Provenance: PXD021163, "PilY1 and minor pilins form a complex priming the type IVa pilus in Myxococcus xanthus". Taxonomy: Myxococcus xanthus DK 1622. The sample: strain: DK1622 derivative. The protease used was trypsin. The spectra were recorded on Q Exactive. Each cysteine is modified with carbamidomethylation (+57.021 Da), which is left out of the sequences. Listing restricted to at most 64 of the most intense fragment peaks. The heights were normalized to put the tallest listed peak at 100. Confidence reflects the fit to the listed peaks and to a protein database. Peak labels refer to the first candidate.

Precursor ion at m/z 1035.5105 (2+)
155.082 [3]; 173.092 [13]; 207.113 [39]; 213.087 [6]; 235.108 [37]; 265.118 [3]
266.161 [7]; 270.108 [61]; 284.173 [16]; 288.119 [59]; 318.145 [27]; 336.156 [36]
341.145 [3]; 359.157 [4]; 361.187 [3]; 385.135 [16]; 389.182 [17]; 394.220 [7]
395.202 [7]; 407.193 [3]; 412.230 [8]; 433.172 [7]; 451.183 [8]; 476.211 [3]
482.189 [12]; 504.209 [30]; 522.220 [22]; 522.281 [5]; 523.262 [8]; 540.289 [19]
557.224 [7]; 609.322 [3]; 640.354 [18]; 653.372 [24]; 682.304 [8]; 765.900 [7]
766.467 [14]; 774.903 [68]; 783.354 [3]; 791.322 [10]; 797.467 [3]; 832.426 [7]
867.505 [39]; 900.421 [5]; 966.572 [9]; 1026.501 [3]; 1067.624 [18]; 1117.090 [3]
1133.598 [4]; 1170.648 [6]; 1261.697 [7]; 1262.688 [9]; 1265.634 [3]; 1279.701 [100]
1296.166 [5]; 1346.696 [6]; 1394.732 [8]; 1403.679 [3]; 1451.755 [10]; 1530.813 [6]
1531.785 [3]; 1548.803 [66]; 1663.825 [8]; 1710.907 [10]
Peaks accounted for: int(PG) (155.08), int(TA) (173.09), a2 (207.11), int(DP) (213.09), b2 (235.11), int(YT) (265.12), y2-H2O (266.16), int(DPG) (270.11), y2 (284.17), int(TAD) (288.12), b3-H2O (318.15), b3 (336.16), int(ADPG) (341.15), int(DPGD) (385.14), b4-H2O (389.18), y3-H2O (394.22), y3-NH3 (395.20), b4 (407.19), y3 (412.23), int(YTAD) (451.18), int(PGDPD) (482.19), b5-H2O (504.21), b5 (522.22), y4-H2O (522.28), y4-NH3 (523.26), y4 (540.29), y11++ (640.35), y5 (653.37), y14-H2O++ (765.90), y14++ (774.90), b8 (791.32), y15++ (832.43), y7 (867.51), y8 (966.57), precursor-H2O++ (1026.50), y9 (1067.62), y11-H2O (1261.70), y11 (1279.70), y12 (1394.73), y13 (1451.76), y14-NH3 (1531.79), y14 (1548.80), y15 (1663.83)
Candidates, best first:
1) AYTADPGDPDTVTLLQQHK, 99%
Modified residues: none
Calculated monoisotopic mass: 2069.0065 Da
Precursor mass error: -0.0 ppm
Bond coverage: 14 of 18
Protein: Tetratricopeptide repeat protein (MXAN_5319, Q1D1K3)